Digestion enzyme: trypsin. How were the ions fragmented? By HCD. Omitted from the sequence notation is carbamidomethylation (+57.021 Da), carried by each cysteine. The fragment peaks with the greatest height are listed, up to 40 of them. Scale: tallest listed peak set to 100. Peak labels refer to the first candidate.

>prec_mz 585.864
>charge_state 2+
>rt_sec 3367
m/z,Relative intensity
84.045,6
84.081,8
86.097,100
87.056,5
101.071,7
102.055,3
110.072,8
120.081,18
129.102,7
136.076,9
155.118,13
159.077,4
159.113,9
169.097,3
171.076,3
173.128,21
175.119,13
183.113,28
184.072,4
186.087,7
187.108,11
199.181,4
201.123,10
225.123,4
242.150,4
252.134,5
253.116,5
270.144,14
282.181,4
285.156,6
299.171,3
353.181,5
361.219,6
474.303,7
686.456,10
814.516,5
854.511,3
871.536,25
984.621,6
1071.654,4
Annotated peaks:
m/z 175.119: y(1)
m/z 361.219: y(3)
m/z 474.303: y(4)
m/z 686.456: y(6)
m/z 814.516: y(7)
m/z 871.536: y(8)
m/z 984.621: y(9)
m/z 1071.654: y(10)
m/z 187.108: b(2)
m/z 854.511: y(8)-NH3
m/z 169.097: b(2)-H2O
m/z 282.181: b(3)-H2O
m/z 159.113: a(2)
m/z 173.128: int. SI-CO
m/z 183.113: int. SI-H2O
m/z 186.087: int. GQ
m/z 201.123: int. SI
m/z 285.156: int. GQV
m/z 299.171: int. IGQ
m/z 84.045: imm. Q-NH3
m/z 86.097: imm. L/I
m/z 101.071: imm. Q
Peptide call: VSIGQVLLSVR (prob. 99%)
PTMs: none | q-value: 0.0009 | Measured neutral mass: 1169.713 Da | Order taken from the database: V6-L7, S9-V10